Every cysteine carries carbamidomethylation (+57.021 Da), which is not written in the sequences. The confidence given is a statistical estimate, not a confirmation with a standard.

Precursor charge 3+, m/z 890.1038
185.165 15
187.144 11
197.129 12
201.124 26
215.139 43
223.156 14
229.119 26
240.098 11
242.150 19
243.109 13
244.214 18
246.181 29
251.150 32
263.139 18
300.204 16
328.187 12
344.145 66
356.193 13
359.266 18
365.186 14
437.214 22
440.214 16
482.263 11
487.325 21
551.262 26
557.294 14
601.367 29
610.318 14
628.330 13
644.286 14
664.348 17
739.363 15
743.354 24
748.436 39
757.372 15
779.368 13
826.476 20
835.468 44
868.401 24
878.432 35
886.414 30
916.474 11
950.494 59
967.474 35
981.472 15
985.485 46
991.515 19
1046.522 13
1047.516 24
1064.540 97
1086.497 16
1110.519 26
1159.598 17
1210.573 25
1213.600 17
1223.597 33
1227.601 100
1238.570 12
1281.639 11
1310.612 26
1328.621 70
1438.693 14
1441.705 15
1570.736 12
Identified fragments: y2 at 246.181, y3 at 359.266, y4 at 487.325, y5 at 601.367, y6 at 748.436, y7 at 835.468, y8 at 950.494, y9 at 1064.540, y10 at 1227.601, y13 at 1570.736, b5 at 628.330, b6 at 757.372, b7 at 886.414, b8 at 985.485, b10 at 1213.600, b11 at 1328.621, b12 at 1441.705, y9-H2O at 1046.522, y9-NH3 at 1047.516, y10-NH3 at 1210.573, y12-NH3 at 1438.693, b4-H2O at 482.263, b5-H2O at 610.318, b6-H2O at 739.363, b7-H2O at 868.401, b8-H2O at 967.474, b11-H2O at 1310.612, a2 at 215.139, int(EV-CO) at 201.124, int(EV) at 229.119, int(NQ) at 243.109, int(VLD) at 328.187, int(LDD) at 344.145, int(NQL) at 356.193
Best match: ELKEQEEVLDDIYNDSFNQLVK
Estimated probability: 99%
PTMs: none
Molecular formula: C117H182N28O43
Precursor error: -0.7 ppm
Backbone bonds with an ion: 16 of 21
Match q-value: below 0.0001
Protein: Uncharacterized protein (EHI_007010, C4M0H4)
Residues: 770-791
Organism: Entamoeba histolytica
Measured neutral mass: 2667.290 Da
Order not shown by the fragments: E1-Q5, V21-K22
Another precursor seems to contribute: GALTDVLEESTLWM[Oxidation]AK (2+, m/z 890.45): b3 at 242.150, y3 at 365.186, y4 at 551.262, b6 at 557.294, y5 at 664.348, y8 at 981.472, y9 at 1110.519, y10 at 1223.597

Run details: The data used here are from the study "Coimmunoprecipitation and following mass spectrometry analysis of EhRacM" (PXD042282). organism=Entamoeba histolytica HM-1:IMSS. Experimental condition: strain: HM-1:IMSS; material: trophozoites; genotype: HA-EhRacM overexpression; treatment: DSP crosslinking; medium: BIS medium; extract: anti-HA co-immunoprecipitation eluate. The peptides come from proteins digested with trypsin. Recorded on Orbitrap Fusion Lumos.